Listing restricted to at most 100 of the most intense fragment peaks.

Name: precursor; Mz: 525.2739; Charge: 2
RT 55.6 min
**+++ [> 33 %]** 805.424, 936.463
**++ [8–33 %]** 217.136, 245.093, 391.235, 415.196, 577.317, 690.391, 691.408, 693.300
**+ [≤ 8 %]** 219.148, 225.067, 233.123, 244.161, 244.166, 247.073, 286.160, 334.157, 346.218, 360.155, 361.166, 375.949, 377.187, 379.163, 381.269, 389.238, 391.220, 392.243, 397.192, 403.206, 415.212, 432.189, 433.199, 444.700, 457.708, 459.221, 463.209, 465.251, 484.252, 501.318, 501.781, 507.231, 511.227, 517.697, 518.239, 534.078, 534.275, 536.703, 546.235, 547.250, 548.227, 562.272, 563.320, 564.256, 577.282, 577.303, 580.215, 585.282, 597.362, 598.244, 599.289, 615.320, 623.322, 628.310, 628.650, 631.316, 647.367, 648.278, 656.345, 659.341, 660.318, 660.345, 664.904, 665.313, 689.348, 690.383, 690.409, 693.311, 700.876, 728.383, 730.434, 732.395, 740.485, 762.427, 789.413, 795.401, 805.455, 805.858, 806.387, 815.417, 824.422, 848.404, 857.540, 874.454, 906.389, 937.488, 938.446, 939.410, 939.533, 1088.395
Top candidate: LMDIWFPK (near certain)
Mods: none
Monoisotopic mass: 1048.5416 Da
Precursor error: -7.9 ppm
Bonds covered: 6 of 7
Neutral mass: 1048.533 Da
Residues the ladder does not order: P7-K8
Assigned peaks:
- y6, 805.424
- y7, 936.463
- y4, 577.317
- internal DIW, 415.196
- y3, 391.235
- a2, 217.136
- y5, 690.391
- b3, 360.155
- y2, 244.166
- internal MDIW, 546.235
- b6, 806.387

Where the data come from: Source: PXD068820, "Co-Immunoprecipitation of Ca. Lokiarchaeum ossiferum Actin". In terms of species, the sample is from Candidatus Lokiarchaeum ossiferum. The protease here was trypsin. Which instrument? timsTOF HT.